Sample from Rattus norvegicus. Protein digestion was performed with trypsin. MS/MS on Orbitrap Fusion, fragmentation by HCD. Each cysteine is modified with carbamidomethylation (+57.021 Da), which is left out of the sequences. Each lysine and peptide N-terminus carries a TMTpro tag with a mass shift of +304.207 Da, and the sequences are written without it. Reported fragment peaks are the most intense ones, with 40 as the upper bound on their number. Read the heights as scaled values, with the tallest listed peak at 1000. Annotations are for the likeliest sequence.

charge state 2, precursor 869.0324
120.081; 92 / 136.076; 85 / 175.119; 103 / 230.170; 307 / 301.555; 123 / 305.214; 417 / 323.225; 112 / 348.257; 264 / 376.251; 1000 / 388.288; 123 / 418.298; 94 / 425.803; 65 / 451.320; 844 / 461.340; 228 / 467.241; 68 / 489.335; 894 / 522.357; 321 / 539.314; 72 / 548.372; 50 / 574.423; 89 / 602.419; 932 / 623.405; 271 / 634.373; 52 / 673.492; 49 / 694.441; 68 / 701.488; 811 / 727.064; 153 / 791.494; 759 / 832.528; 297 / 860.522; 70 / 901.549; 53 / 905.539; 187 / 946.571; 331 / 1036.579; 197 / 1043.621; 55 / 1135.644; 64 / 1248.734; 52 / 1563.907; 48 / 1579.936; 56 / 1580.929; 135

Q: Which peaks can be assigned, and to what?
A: 451.320 -> y1 | 522.357 -> y2 | 623.405 -> y3 | 694.441 -> y4 | 791.494 -> y5 | 905.539 -> y6 | 1036.579 -> y7 | 1135.644 -> y8 | 1248.734 -> y9 | 376.251 -> b1 | 489.335 -> b2 | 602.419 -> b3 | 701.488 -> b4 | 832.528 -> b5 | 946.571 -> b6 | 1043.621 -> b7 | 348.257 -> a1 | 461.340 -> a2 | 574.423 -> a3 | 673.492 -> a4 | 860.522 -> prec-NH3++ | 305.214 -> whole tag

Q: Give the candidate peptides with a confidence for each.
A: AILVMNPATAK, confident, 99%

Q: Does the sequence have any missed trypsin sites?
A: Missed sites: 0.

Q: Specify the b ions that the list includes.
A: b1, b2, b3, b4, b5, b6 and b7.

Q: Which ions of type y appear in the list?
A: y1, y2, y3, y4, y5, y6, y7, y8 and y9.

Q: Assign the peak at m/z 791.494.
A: The ion y5 gives the peak at m/z 791.494; it corresponds to the last 5 residues (PATAK), charge 1+.